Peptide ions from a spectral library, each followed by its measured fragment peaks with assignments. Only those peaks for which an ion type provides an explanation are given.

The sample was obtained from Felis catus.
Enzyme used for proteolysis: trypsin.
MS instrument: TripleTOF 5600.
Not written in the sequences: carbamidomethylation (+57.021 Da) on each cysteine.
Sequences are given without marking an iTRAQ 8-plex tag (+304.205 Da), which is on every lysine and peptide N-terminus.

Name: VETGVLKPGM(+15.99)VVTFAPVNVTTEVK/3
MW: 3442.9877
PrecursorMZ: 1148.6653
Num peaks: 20
302.11 265 internal PGM(+15.99)
404.29 700 b1
451.32 646 y1
500.25 192 internal PGM(+15.99)VV
533.33 412 b2
550.38 398 y2
634.38 261 b3
691.40 178 b4
762.47 233 y4-H2O
780.48 288 y4
790.46 522 b5
881.54 165 y5
903.55 206 b6
918.05 169 b12^2
1077.62 165 b15^2
1117.66 233 b16-NH3^2
1290.75 999 y9
1335.85 220 b7
1361.79 288 y10
2083.18 289 b14
Confidence: 98%

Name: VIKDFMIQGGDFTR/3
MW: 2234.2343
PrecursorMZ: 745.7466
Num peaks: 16
158.10 157 y1-NH3
175.12 327 y1
259.14 156 y2-NH3
305.21 278 cleaved tag
404.28 999 b1
423.24 503 y3
517.36 203 b2
532.85 340 b4^2
606.39 127 b5^2
652.31 398 y6
780.37 150 y7
893.45 270 y8
1171.56 533 y10
1211.74 119 b5
1286.59 255 y11
1455.87 112 b7
Confidence: 99%